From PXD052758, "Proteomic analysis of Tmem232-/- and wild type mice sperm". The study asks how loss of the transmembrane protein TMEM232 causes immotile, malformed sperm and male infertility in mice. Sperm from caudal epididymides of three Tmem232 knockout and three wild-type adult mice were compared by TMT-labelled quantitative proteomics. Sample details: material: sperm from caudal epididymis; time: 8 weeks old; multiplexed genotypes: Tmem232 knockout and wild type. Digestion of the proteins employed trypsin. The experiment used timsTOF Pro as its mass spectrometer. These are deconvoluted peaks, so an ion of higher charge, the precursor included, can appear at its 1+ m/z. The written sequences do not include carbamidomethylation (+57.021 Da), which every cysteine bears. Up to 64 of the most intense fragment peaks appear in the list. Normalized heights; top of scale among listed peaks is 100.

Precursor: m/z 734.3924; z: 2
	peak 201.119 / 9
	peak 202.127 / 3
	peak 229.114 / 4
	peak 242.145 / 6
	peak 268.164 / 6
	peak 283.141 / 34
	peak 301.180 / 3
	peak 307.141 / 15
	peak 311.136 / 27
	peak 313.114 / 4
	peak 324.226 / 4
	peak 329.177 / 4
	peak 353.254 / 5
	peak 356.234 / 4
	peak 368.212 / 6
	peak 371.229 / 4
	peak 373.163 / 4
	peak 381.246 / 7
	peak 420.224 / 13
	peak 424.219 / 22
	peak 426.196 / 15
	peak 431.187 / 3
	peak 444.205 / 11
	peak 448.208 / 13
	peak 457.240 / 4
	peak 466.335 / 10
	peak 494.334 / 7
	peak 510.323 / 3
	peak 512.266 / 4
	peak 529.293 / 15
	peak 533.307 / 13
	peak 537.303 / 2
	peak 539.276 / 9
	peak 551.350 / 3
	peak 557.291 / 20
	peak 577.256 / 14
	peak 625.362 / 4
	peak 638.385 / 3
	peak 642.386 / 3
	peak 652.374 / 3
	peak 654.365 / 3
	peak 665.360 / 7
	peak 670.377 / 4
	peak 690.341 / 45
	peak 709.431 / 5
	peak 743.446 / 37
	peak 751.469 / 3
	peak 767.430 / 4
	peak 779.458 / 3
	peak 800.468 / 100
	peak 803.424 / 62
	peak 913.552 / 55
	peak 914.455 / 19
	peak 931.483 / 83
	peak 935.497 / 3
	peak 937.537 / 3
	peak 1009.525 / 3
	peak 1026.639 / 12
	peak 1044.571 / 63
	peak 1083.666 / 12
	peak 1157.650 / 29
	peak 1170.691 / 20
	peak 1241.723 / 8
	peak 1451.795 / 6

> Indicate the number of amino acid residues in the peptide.
Residues: 12.

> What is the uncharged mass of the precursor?
First m/z − 1.00728, then × 2: 1466.770 Da.

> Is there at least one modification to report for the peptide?
No modifications to list.

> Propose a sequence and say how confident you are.
FYIIQLLEEGSR
P(correct): 0.99

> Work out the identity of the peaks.
mz,ion
931.483,y8+
1044.571,y9+
803.424,y7+
690.341,y6+
283.141,a2+
1157.650,y10+
311.136,b2+
424.219,b3+
914.455,y8-NH3+
577.256,y5+
448.208,y4+
665.360,b5+
457.240,y8-H2O++
431.187,y4-NH3+
537.303,b4+